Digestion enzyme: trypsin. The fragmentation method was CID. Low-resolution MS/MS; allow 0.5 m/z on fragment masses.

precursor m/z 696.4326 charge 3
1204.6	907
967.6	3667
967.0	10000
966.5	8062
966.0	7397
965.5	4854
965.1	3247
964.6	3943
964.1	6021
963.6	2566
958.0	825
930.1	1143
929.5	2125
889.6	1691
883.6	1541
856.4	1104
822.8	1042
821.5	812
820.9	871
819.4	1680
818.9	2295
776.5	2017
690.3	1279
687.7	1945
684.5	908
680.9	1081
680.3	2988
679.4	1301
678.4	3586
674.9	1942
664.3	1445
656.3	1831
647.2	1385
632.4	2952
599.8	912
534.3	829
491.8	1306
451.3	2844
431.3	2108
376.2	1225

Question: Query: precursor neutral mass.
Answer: 2086.276 Da, from (m/z − 1.00728) × 3.

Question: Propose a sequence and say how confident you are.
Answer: (tmtpro)-AASLELSEVK(tmtpro)K(tmtpro) - near certain

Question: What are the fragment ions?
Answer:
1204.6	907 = b9
967.6	3667 = ?
967.0	10000 = ?
966.5	8062 = ?
966.0	7397 = ?
965.5	4854 = ?
965.1	3247 = ?
964.6	3943 = ?
964.1	6021 = ?
963.6	2566 = ?
958.0	825 = ?
930.1	1143 = ?
929.5	2125 = ?
889.6	1691 = b6
883.6	1541 = y2
856.4	1104 = y10^2
822.8	1042 = ?
821.5	812 = ?
820.9	871 = y9^2
819.4	1680 = ?
818.9	2295 = b10^2
776.5	2017 = b5
690.3	1279 = ?
687.7	1945 = ?
684.5	908 = ?
680.9	1081 = ?
680.3	2988 = ?
679.4	1301 = ?
678.4	3586 = ?
674.9	1942 = ?
664.3	1445 = ?
656.3	1831 = y6^2
647.2	1385 = ?
632.4	2952 = ?
599.8	912 = y5^2
534.3	829 = b3
491.8	1306 = y3^2
451.3	2844 = y1
431.3	2108 = ?
376.2	1225 = b1

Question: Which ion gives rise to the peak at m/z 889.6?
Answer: What appears at m/z 889.6 is b6, namely the first 6 residues (AASLEL), charge 1+.

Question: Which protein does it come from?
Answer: Golgin subfamily A member 3 (GOLGA3, Q08378), residues 1211 to 1221.

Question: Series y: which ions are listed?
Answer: y1, y2, y3, y5, y6, y9 and y10.

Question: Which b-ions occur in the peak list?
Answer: b1, b3, b5, b6, b9 and b10.